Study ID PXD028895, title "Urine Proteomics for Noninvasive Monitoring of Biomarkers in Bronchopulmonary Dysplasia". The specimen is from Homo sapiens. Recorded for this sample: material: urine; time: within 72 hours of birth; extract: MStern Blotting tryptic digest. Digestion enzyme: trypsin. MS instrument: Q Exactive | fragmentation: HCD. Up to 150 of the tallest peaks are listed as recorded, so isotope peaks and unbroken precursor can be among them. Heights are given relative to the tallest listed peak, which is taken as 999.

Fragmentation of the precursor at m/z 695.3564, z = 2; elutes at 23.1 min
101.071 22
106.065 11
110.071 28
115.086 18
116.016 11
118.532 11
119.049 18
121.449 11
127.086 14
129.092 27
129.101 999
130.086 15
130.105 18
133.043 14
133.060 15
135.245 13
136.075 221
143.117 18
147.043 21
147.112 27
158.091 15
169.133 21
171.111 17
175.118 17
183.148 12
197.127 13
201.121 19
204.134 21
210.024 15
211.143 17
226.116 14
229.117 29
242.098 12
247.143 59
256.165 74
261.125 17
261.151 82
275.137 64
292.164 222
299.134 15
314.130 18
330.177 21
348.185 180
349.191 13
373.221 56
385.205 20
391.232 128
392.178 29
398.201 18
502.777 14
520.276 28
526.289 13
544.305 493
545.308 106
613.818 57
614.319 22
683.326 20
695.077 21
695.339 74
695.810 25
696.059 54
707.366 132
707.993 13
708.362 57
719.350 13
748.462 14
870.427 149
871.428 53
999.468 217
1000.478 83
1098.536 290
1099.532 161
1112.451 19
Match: YKVEYYPVSGGK, firm
Modifications: none
Elemental formula: C66H96N14O19
Theoretical neutral mass: 1388.6976 Da
Error: +0.5 ppm
Share of listed intensity explained: 82%
From protein: Collagen alpha-1(XII) chain (COL12A1, Q99715)
Protein positions: 1415-1426
Annotated peaks:
ion	m/z
y1	147.112
y2	204.134
y3	261.151
y4	348.185
y6	544.305
y7	707.366
y8	870.427
y9	999.468
y10	1098.536
y11²⁺	613.818
b2	292.164
b3	391.232
b4	520.276
b5	683.326
y1-H2O	129.101
y1-NH3	130.086
y4-H2O	330.177
y6-H2O	526.289
b2-NH3	275.137
b3-H2O	373.221
int(PV-CO)	169.133
int(PV)	197.127
int(VE-CO)	201.121
int(VE)	229.117
int(VEY)	392.178
int(PVSGG)	398.201
imm(Y)	136.075
y1-H2O M+1	130.105
y4 M+1	349.191
y6 M+1	545.308
y11²⁺ M+1	614.319
y8 M+1	871.428
y9 M+1	1000.478
y10 M+1	1099.532